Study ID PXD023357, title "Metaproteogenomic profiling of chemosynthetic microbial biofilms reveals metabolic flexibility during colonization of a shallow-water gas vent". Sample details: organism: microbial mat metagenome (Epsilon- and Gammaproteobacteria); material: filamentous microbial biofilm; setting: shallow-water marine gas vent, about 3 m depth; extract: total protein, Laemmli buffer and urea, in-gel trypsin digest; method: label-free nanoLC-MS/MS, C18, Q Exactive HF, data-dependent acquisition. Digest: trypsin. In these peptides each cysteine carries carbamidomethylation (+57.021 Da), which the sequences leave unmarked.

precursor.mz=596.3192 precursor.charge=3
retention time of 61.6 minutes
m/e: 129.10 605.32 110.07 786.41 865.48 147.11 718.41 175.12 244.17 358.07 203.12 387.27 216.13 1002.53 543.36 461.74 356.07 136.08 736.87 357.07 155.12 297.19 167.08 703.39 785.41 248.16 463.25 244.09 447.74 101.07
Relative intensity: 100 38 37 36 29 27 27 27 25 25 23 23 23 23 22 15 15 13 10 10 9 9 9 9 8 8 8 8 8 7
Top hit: SKVNENLHFLAASQTK (99%)
Modifications: none | Formula: C78H127N23O25 | Explained intensity: 65% | Order not fixed by the main ion series: S1-K2, N4-L7, S13-Q14
Peak annotations: imm Q (101.07), imm H (110.07), y1-H2O (129.10), y1 (147.11), b2 (216.13), internal NE (244.09), y2 (248.16), b3-H2O (297.19), b8++ (461.74), y4 (463.25), y6 (605.32), y7 (718.41), y13++ (736.87), b7 (785.41), y14++ (786.41), y8 (865.48), y9 (1002.53)